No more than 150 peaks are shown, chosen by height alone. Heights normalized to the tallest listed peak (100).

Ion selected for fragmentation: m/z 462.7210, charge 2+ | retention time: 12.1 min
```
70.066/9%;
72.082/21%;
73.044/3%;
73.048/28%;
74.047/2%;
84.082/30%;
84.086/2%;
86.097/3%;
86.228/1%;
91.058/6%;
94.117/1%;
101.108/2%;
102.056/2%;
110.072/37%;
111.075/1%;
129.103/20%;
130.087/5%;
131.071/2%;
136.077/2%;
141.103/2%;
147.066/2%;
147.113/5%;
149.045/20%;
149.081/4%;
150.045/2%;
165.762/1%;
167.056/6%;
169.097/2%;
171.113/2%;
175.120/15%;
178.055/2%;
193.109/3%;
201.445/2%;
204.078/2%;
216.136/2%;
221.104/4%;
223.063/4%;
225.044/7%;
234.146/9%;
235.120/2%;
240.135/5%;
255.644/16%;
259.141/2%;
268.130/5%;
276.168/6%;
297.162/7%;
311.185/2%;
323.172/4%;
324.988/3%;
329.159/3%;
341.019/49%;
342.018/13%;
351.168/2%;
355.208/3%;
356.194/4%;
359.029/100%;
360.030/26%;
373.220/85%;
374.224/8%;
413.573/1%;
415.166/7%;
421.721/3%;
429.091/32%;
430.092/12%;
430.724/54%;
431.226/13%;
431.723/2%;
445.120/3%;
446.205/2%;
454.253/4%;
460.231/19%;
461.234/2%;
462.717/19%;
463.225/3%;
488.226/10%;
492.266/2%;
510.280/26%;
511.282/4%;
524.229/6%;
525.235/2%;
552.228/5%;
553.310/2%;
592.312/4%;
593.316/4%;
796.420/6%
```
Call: (pyro)-QGVM(ox)HPTR [very strong, 99%]
Modifications: cyclisation to pyroglutamate on the N-terminus and oxidation on M4; Calculated monoisotopic mass: 923.4283 Da; Precursor mass error: -1.0 ppm; Share of listed intensity explained: 42%; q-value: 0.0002; Protein: 40S ribosomal protein S6 (FUG_LOCUS541992, A0A4U9F5B6); Location: 65-72; Neutral mass: 923.427 Da; Stretches of unproven order: Q1-V3
What each peak is:
175.120 → y1 +R
276.168 → y2 +T
373.220 → y3 +P
510.280 → y4 +H
255.644 → y4++
329.159 → y5++ +M(ox)
268.130 → b3 +(pyro)-QGV
415.166 → b4 +M(ox)
552.228 → b5 +H
259.141 → y2-NH3
355.208 → y3-H2O
356.194 → y3-NH3
492.266 → y4-H2O
593.316 → y5-CH4SO
297.162 → y5-CH4SO++
351.168 → b4-CH4SO
488.226 → b5-CH4SO
240.135 → a3
524.229 → a5
430.724 → p-CH4SO++
70.066 → imm(P)
72.082 → imm(V)
110.072 → imm(H)
111.075 → imm(H) iso1
374.224 → y3 iso1
431.226 → p-CH4SO++ iso1
431.723 → p-CH4SO++ iso2
511.282 → y4 iso1
525.235 → a5 iso1

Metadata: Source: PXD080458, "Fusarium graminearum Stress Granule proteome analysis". Sample organism: Fusarium graminearum. Sample conditions: extract: stress granule-enriched fraction. Digestion enzyme: trypsin. Measurements were performed with Q Exactive as the instrument.